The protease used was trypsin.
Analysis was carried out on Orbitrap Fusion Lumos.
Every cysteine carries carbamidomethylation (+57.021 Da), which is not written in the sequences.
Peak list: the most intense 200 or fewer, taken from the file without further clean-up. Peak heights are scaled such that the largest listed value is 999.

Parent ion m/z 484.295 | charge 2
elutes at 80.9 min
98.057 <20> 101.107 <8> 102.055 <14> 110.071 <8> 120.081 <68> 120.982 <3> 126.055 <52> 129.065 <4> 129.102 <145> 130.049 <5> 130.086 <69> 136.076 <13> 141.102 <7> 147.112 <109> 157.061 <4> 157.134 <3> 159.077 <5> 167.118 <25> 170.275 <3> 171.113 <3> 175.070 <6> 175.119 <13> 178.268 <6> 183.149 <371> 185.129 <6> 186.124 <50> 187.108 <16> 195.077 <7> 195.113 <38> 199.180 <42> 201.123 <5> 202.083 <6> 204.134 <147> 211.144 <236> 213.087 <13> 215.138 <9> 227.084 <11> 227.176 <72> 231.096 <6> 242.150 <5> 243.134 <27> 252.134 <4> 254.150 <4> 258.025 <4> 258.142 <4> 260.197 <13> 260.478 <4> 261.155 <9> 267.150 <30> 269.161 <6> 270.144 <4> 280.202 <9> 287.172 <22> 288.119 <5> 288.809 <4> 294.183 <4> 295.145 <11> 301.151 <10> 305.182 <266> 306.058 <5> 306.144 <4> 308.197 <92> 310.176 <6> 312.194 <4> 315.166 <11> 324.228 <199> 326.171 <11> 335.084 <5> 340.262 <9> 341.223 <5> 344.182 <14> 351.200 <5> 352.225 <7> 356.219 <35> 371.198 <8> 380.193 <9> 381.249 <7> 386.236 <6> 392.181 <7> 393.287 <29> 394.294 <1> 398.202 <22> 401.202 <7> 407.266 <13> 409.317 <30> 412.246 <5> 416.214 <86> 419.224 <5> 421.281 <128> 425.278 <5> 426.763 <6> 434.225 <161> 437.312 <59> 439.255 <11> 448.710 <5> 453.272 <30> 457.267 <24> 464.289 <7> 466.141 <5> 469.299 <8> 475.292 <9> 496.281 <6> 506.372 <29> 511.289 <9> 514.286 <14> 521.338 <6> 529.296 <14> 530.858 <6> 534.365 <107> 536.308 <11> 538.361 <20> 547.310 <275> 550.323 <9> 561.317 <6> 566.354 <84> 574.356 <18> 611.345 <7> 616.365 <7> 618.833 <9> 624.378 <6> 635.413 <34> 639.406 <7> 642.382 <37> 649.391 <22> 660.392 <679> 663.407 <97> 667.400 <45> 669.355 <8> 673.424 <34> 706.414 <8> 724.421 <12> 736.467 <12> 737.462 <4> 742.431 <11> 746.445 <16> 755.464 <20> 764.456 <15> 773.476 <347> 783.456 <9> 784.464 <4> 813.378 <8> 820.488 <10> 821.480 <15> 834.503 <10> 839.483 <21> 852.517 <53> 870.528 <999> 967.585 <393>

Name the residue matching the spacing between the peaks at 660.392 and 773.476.
Peak-to-peak difference 113.084; matches leucine or isoleucine (L/I), residue mass 113.084.

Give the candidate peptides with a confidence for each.
PPILLETGK
Conf.: almost certain, 99%

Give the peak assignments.
y1 147.112, y2 204.134, y3 305.182, y4 434.225, y5 547.310, y6 660.392, y7 773.476, y8 870.528, b2 195.113, b3 308.197, b4 421.281, b5 534.365, b6 663.407, b7 764.456, b8 821.480, y1-H2O 129.102, y1-NH3 130.086, y2-H2O 186.124, y2-NH3 187.108, y3-H2O 287.172, y4-H2O 416.214, y5-H2O 529.296, y6-H2O 642.382, y7-H2O 755.464, y8-H2O 852.517, y8-H2O++ 426.763, b7-H2O 746.445, a2 167.118, a3 280.202, a4 393.287, a5 506.372, a6 635.413, parent-H2O++ 475.292, parent 967.585, internal-TG 159.077, internal-PI-CO 183.149, internal-IL-CO 199.180, internal-PI 211.144, internal-ET-H2O 213.087, internal-LE-CO 215.138, internal-IL 227.176, internal-ET 231.096, internal-LE 243.134, internal-ETG 288.119, internal-PIL 324.228, internal-LET-H2O 326.171, internal-ILL 340.262, internal-LET 344.182, internal-LLE 356.219, internal-LETG 401.202, internal-PILL 437.312, internal-LLET 457.267, internal-ILLE 469.299, internal-PILLE 566.354, internal-PILLET 667.400, imm(K) 101.107, imm(E) 102.055